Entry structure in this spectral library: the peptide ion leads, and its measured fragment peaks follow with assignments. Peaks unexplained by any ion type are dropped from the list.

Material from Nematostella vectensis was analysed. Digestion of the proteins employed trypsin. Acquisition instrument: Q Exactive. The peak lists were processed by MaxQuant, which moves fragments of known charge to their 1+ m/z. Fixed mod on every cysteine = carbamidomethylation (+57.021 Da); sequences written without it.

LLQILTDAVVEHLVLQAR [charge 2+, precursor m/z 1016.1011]
2031.189; 999 "p"
1450.797; 478 "y13"
355.234; 417 "b3"
1563.884; 323 "y14"
1064.622; 305 "y9"
1349.751; 230 "y12"
1234.728; 213 "y11"
468.317; 176 "b4"
836.510; 167 "y7"
1163.694; 153 "y10"
487.299; 105 "y4"
965.550; 104 "y8"
1805.023; 101 "y16"
227.175; 83 "b2"
242.150; 72 "internal-LQ"
1788.008; 62 "y16-NH3"
199.181; 60 "a2"
699.448; 57 "y6"
1676.964; 57 "y15"
581.402; 50 "b5"
374.215; 48 "y3"
586.368; 47 "y5"
1544.910; 43 "b14"
214.156; 36 "internal-LQ-CO"
838.990; 34 "y15(2+)"
440.324; 31 "a4"
868.513; 30 "b8"
246.157; 28 "y2"
175.119; 27 "y1"
725.908; 26 "y13(2+)"
451.294; 24 "b4-NH3"
553.404; 23 "a5"
1332.753; 13 "b12"
894.020; 13 "y16-H2O(2+)"
664.441; 10 "b6-H2O"
ID confidence: 99%

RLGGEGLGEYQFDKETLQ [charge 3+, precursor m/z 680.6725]
869.446; 999 "b9"
147.076; 578 "y1"
1762.841; 365 "b16-H2O"
683.384; 338 "b7"
1160.574; 302 "b11"
740.408; 273 "b8"
1780.850; 268 "b16"
840.398; 266 "b15(2+)"
880.439; 252 "y7"
1661.792; 236 "b15-H2O"
1422.664; 235 "b13"
1032.506; 232 "b10"
570.299; 220 "b6"
292.129; 129 "internal-YQ"
655.390; 123 "a7"
1865.942; 108 "a17"
260.161; 108 "y2"
187.072; 102 "internal-GE"
733.378; 102 "y6"
513.278; 94 "b5"
1307.649; 83 "b12"
716.359; 81 "y6-NH3"
991.469; 80 "y8-NH3"
1008.492; 76 "y8"
862.428; 69 "y7-H2O"
1893.941; 60 "b17"
520.240; 54 "internal-FDKE"
435.233; 53 "b9(2+)"
472.277; 52 "internal-KETL"
143.118; 49 "internal-LG-CO"
495.747; 45 "y8-H2O(2+)"
618.340; 23 "y5"
270.191; 23 "b2"
171.113; 22 "internal-LG"
244.130; 22 "internal-DK"
1279.639; 22 "a12"
258.145; 21 "internal-KE"
421.172; 20 "internal-EYQ"
1171.556; 19 "y9"
242.148; 18 "y2-H2O"
938.472; 17 "b17-H2O(2+)"
ID confidence: 99%

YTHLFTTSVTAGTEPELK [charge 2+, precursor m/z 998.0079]
486.292; 999 "y4"
402.177; 798 "b3"
1480.743; 711 "y14"
515.262; 479 "b4"
773.401; 348 "y7"
260.197; 287 "y2"
251.150; 276 "internal-HL"
384.167; 270 "b3-H2O"
227.103; 194 "internal-EP"
223.156; 179 "internal-HL-CO"
1232.639; 173 "y12"
1131.583; 151 "y11"
865.961; 100 "y16(2+)"
946.481; 97 "y9 13C"
1333.694; 92 "y13"
945.485; 92 "y9"
340.185; 86 "internal-PEL"
844.442; 83 "y8"
662.330; 65 "b5"
745.359; 60 "b6-H2O"
644.324; 51 "b5-H2O"
352.200; 42 "internal-THL"
242.185; 42 "y2-H2O"
ID confidence: 99%

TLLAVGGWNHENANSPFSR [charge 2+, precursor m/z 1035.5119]
1671.764; 999 "y15"
215.139; 634 "b2"
1572.691; 587 "y14"
328.223; 564 "b3"
399.261; 525 "b4"
1158.527; 460 "y10"
1272.576; 421 "y11"
506.270; 394 "y4"
1855.880; 392 "y17"
187.144; 379 "a2"
1021.470; 369 "y9"
892.424; 272 "y8"
175.120; 249 "y1"
1515.671; 179 "y13"
871.905; 163 "y16(2+)"
707.351; 157 "y6"
593.307; 153 "y5"
1838.863; 92 "y17-NH3"
ID confidence: 99%

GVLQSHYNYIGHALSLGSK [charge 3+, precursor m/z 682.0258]
1887.970; 999 "y17"
869.483; 948 "y9"
1756.866; 680 "y16-H2O"
1646.827; 560 "y15"
675.404; 446 "y7"
1559.797; 352 "y14"
812.464; 348 "y8"
1062.501; 323 "b9"
604.369; 302 "y6"
491.283; 270 "y5"
147.113; 218 "y1"
209.104; 209 "internal-HA"
1232.604; 185 "b11"
982.565; 178 "y10"
1774.895; 173 "y16"
291.166; 161 "y3"
242.149; 160 "internal-LQ"
1869.954; 158 "y17-H2O"
157.097; 156 "b2"
1422.741; 142 "y13"
1369.657; 142 "b12"
270.181; 132 "b3"
225.098; 131 "internal-SH"
711.877; 105 "y13(2+)"
404.252; 103 "y4"
1175.580; 98 "b10"
1259.681; 93 "y12"
720.850; 91 "b13(2+)"
181.109; 82 "internal-HA-CO"
1145.632; 79 "y11"
234.145; 76 "y2"
785.391; 71 "b7"
531.756; 70 "b9(2+)"
195.088; 67 "internal-GH"
278.113; 64 "internal-YN"
266.125; 61 "internal-GHA"
388.163; 52 "internal-SHY"
329.182; 49 "internal-LQS"
1628.813; 47 "y15-H2O"
201.124; 46 "internal-LS"
301.129; 44 "internal-HY"
167.093; 43 "internal-GH-CO"
1553.797; 43 "b14"
622.331; 41 "b6"
ID confidence: 99%